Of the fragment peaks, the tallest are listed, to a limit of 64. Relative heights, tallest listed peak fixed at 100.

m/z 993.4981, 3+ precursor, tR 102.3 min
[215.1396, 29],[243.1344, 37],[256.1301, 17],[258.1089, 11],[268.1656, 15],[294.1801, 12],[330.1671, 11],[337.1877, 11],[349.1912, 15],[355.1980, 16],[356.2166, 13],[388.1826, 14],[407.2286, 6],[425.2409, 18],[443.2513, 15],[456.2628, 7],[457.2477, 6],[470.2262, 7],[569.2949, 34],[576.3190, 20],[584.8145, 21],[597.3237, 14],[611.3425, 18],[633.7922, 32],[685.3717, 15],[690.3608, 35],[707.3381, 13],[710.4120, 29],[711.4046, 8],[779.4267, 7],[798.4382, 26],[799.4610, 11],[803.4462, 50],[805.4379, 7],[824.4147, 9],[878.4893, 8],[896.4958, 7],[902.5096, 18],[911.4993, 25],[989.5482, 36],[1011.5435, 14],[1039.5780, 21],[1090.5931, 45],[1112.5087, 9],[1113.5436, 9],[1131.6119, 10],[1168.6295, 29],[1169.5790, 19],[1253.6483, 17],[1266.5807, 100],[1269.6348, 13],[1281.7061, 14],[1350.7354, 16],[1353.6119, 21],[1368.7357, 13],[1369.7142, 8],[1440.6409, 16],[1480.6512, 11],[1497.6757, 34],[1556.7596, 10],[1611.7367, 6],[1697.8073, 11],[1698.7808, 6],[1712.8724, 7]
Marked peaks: y2 at 294.1801 | y3 at 457.2477 | y5 at 707.3381 | y9 at 1112.5087 | y11 at 1266.5807 | y11(2+) at 633.7922 | y12 at 1353.6119 | y13 at 1440.6409 | y14 at 1497.6757 | b4 at 388.1826 | b8 at 798.4382 | b9(2+) at 456.2628 | b10 at 1039.5780 | b11 at 1168.6295 | b11(2+) at 584.8145 | b12 at 1281.7061 | b13 at 1368.7357 | y14-17 at 1480.6512 | b3-17 at 256.1301 | b13-18 at 1350.7354 | internal-ELS at 330.1671 | internal-ELSL at 443.2513
Ranked matches:
1) KGSDPLSLLQELSLGSSPGSNGFYSYFK [very strong, 98%]
Mods: none
Chemical formula: C135H204N32O44
Precursor error: +0.5 ppm
Bond coverage: 15 of 27
Protein match: Probable helicase with zinc finger domain (Helz, Q6DFV5)
Residues whose order the peaks leave open: K1-D4, P5-L8, P18-G19, S20-F23, Y24-S25, F27-K28

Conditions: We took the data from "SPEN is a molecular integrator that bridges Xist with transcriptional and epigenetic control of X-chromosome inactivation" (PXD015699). Sample organism: Mus musculus. Recorded for this sample: material: nuclear extract; extract: GFP-trap immunoprecipitate. Digestion protease: trypsin. The instrument in this experiment was Q Exactive HF-X; ions were fragmented by HCD.